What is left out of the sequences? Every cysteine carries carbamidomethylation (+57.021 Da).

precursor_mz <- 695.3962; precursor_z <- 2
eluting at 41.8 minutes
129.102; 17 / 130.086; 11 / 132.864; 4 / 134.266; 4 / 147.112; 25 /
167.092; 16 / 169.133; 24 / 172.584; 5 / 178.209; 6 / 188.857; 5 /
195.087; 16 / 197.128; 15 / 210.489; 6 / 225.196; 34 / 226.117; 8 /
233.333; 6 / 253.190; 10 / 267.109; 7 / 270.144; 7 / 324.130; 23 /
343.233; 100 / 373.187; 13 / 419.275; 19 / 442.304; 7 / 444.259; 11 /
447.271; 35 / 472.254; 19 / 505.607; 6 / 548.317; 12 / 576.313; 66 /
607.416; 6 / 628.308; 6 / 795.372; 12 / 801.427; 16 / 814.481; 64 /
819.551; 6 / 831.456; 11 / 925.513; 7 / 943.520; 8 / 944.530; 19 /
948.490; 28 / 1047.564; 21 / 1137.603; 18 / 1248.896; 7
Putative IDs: {"(+26.02)-LLGHEPGAFVPVK": 0.80}
Precursor neutral mass: 1388.778 Da
Marked peaks:
| m/z | ion |
|---|---|
| 129.102 | y1-18 |
| 130.086 | y1-17 |
| 147.112 | y1 |
| 167.092 | int GH-28 |
| 169.133 | int VP-28 |
| 195.087 | int GH |
| 197.128 | int VP |
| 225.196 | a2 |
| 226.117 | int PGA |
| 253.190 | b2 |
| 267.109 | int HE |
| 324.130 | int GHE |
| 343.233 | y3 |
| 373.187 | int PGAF |
| 419.275 | a4 |
| 442.304 | y4 |
| 447.271 | b4 |
| 472.254 | int PGAFV |
| 548.317 | a5 |
| 576.313 | b5 |
| 801.427 | b8 |
| 814.481 | y8 |
| 925.513 | y9-18 |
| 943.520 | y9 |
| 948.490 | b9 |
| 1047.564 | b10 |
| 1137.603 | y11 |

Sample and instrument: Derived from Flavobacterium johnsoniae UW101. The protease used was trypsin. Instrument: Orbitrap Fusion Lumos.